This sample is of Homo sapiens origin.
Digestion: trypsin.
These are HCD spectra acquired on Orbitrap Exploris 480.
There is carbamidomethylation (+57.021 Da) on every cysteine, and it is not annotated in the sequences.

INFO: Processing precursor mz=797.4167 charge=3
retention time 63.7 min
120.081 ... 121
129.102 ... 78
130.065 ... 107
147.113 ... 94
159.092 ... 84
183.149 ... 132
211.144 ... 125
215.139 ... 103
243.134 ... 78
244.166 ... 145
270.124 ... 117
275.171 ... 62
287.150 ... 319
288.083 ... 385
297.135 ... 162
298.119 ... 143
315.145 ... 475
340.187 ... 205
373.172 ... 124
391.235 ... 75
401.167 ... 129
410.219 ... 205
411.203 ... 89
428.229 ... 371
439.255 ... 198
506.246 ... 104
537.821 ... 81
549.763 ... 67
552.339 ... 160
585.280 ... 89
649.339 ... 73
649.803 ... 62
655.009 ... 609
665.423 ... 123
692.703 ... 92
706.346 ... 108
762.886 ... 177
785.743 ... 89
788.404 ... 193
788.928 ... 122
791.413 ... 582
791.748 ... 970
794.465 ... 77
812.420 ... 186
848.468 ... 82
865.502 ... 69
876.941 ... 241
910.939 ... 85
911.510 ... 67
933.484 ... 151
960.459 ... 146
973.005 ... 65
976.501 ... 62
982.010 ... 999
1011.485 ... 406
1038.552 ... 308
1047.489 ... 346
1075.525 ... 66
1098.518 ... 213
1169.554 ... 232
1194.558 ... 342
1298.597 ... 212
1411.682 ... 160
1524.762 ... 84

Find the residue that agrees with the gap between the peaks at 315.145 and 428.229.
Gap 113.084: leucine or isoleucine (L/I), residue mass 113.084.

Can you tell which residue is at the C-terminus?
Residue: lysine (K).

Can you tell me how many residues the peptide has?
21 residues in total.

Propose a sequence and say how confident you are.
- QWLPLEVLLEASPDHATSQQK: very strong

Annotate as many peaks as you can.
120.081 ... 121 ?
129.102 ... 78 y1-H2O
130.065 ... 107 ?
147.113 ... 94 y1
159.092 ... 84 Imm-W
183.149 ... 132 int(LP-CO)
211.144 ... 125 int(LP)
215.139 ... 103 int(LE-CO)
243.134 ... 78 int(LE)
244.166 ... 145 ?
270.124 ... 117 ?
275.171 ... 62 y2
287.150 ... 319 a2
288.083 ... 385 ?
297.135 ... 162 b2-H2O
298.119 ... 143 b2-NH3
315.145 ... 475 b2
340.187 ... 205 int(PLE)
373.172 ... 124 ?
391.235 ... 75 ?
401.167 ... 129 ?
410.219 ... 205 b3-H2O
411.203 ... 89 b3-NH3
428.229 ... 371 b3
439.255 ... 198 int(PLEV)
506.246 ... 104 y9 2+
537.821 ... 81 ?
549.763 ... 67 y10 2+
552.339 ... 160 int(PLEVL)
585.280 ... 89 y11 2+
649.339 ... 73 ?
649.803 ... 62 y12 2+
655.009 ... 609 y18 3+
665.423 ... 123 int(PLEVLL)
692.703 ... 92 y19 3+
706.346 ... 108 y13 2+
762.886 ... 177 y14 2+
785.743 ... 89 ?
788.404 ... 193 ?
788.928 ... 122 ?
791.413 ... 582 p-H2O 3+
791.748 ... 970 p-NH3 3+
794.465 ... 77 ?
812.420 ... 186 y15 2+
848.468 ... 82 b7-H2O
865.502 ... 69 ?
876.941 ... 241 y16 2+
910.939 ... 85 ?
911.510 ... 67 ?
933.484 ... 151 y17 2+
960.459 ... 146 ?
973.005 ... 65 y18-H2O 2+
976.501 ... 62 ?
982.010 ... 999 y18 2+
1011.485 ... 406 y9
1038.552 ... 308 y19 2+
1047.489 ... 346 ?
1075.525 ... 66 ?
1098.518 ... 213 y10
1169.554 ... 232 y11
1194.558 ... 342 ?
1298.597 ... 212 y12
1411.682 ... 160 y13
1524.762 ... 84 y14